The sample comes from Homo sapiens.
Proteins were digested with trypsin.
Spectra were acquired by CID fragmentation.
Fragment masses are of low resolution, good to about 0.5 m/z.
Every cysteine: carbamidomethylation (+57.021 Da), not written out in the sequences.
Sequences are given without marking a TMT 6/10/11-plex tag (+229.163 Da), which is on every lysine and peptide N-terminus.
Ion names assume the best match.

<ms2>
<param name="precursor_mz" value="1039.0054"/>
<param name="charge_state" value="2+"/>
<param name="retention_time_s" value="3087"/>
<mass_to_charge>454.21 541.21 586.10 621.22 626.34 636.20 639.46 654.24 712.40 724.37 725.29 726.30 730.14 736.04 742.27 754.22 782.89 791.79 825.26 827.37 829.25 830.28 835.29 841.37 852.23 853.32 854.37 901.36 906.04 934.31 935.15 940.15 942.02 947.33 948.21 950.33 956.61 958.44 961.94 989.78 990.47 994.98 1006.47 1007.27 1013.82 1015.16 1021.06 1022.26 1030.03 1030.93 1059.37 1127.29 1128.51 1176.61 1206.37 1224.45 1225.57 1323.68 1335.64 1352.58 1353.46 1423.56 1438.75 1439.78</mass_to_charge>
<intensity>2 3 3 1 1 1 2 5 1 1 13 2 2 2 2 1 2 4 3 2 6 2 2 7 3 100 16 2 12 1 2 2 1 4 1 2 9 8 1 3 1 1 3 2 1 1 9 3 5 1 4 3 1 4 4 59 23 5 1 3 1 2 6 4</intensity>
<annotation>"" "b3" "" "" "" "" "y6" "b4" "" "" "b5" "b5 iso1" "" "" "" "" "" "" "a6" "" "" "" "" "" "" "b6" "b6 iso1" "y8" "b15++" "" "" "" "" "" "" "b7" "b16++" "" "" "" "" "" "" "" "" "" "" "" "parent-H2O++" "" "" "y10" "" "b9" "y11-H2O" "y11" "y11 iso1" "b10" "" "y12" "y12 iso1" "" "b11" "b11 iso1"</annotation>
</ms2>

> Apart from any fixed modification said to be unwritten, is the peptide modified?
No modification to report.

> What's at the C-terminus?
The residue is phenylalanine (F).

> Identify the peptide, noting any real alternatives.
SHSLAQPPEFDSGVETF (99%)

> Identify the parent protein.
Tight junction protein 1 (TJP1, Q07157), residues 1577 to 1593.